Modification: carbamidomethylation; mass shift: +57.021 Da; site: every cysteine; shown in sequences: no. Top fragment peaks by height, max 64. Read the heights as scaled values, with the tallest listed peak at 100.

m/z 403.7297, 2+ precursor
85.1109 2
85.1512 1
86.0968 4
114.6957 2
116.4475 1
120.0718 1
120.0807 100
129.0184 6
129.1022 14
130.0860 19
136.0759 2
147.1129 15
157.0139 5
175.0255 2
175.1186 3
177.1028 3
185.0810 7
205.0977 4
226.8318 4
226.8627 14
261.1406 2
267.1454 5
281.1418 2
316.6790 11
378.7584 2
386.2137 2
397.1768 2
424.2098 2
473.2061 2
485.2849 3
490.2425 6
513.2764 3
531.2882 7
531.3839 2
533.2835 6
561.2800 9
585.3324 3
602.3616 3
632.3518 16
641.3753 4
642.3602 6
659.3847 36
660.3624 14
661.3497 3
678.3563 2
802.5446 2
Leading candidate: FGERAVK
Match confidence: confident
Mods: none
Chemical formula: C36H59N11O10
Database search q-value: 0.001
Organism: Equus caballus
Observed mass: 805.445 Da
Termini: one end was not made by the enzyme
Order taken from the database: E3-R4
Ions assigned: imm(F) at 120.0807, y(1)-H2O at 129.1022, y(1)-NH3 at 130.0860, y(1) at 147.1129, a(2) at 177.1028, b(2) at 205.0977, b(5)^2 at 281.1418, b(4) at 490.2425, a(5) at 533.2835, b(5) at 561.2800, y(5)-NH3 at 585.3324, y(5) at 602.3616, y(6)-H2O at 641.3753, y(6)-NH3 at 642.3602, y(6) at 659.3847

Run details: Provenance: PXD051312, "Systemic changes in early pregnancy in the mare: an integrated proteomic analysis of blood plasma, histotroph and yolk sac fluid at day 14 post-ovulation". Sample origin: Equus caballus. Recorded for this sample: health: non-pregnant; time: day 14 post-ovulation. Digestion: trypsin. Frag. method: HCD.